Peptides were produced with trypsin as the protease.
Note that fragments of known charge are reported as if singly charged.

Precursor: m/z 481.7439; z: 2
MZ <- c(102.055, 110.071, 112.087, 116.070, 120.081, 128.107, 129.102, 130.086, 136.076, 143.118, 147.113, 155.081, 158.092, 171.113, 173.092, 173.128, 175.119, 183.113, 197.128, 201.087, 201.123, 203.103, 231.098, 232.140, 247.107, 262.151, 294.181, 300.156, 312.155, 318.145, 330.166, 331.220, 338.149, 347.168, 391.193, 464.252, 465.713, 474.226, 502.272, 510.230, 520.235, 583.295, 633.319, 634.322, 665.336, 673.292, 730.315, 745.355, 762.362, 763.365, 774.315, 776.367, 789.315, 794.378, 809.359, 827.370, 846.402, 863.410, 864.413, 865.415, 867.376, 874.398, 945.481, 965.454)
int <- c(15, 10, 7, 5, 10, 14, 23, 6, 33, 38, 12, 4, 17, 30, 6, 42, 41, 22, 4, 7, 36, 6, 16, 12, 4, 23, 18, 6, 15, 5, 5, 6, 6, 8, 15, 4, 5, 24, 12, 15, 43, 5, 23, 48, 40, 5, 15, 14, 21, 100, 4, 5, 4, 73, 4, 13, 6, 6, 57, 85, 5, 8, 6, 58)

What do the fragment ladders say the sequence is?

The precursor sits at m/z 481.7439 with charge 2+, so the neutral mass is 961.473 Da.

y ladder, starting at 19.018 for water plus a proton, read from the C-terminus:
y1 175.119: +156.101 = R
y2 262.151: +87.032 = S
y3 391.193: +129.042 = E
y4 520.235: +129.042 = E
y5 633.319: +113.084 = L/I
y6 762.362: +129.043 = E
y7 863.410: +101.048 = T
What is left from the last y ion to MH+: 99.07 = V

The b ions, taken from the N-terminus, build up from a proton (1.007):
b2 201.123: +200.116 = a gap that may be L/I + S, or T + V (this step gives no order)
b3 330.166: +129.043 = E

Sequence matched: VTELEESR (theoretical mass 961.472 Da). Telling L from I takes more than these masses.

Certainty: very high, 99%
Peak annotations:
- immonium E, 102.055
- immonium R-17, 112.087
- y1-17, 158.092
- a2, 173.128
- y1, 175.119
- b2-18, 183.113
- b2, 201.123
- y2, 262.151
- b3-18, 312.155
- b3, 330.166
- y3, 391.193
- y4, 520.235
- y5, 633.319
- y6, 762.362
- y7, 863.410